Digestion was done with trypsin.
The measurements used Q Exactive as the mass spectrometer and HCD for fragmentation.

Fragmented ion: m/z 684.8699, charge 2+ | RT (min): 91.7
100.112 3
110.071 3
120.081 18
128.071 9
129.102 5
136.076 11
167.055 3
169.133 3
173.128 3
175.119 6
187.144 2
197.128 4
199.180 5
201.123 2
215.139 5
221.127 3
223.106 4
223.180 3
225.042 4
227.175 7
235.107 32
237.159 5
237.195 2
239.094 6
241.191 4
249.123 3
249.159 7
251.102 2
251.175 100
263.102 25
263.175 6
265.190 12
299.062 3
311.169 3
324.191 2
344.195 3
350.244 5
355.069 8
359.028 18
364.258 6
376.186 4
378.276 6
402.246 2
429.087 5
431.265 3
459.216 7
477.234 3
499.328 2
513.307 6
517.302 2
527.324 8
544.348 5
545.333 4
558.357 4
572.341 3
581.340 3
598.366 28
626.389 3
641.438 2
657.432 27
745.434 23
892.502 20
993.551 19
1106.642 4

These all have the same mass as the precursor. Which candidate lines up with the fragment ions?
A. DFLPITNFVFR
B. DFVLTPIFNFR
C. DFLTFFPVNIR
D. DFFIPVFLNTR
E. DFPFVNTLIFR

Choice C (DFLTFFPVNIR). The matched b and y ions number 5 for A, 3 for B, 10 for C, 3 for D and 3 for E.

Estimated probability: 99%
Labelled peaks: 175.119: y1 | 402.246: y3 | 598.366: y5 | 745.434: y6 | 892.502: y7 | 993.551: y8 | 1106.642: y9 | 263.102: b2 | 376.186: b3 | 477.234: b4 | 581.340: y5-NH3 | 235.107: a2 | 311.169: PVN internal | 344.195: FPV internal | 120.081: immonium F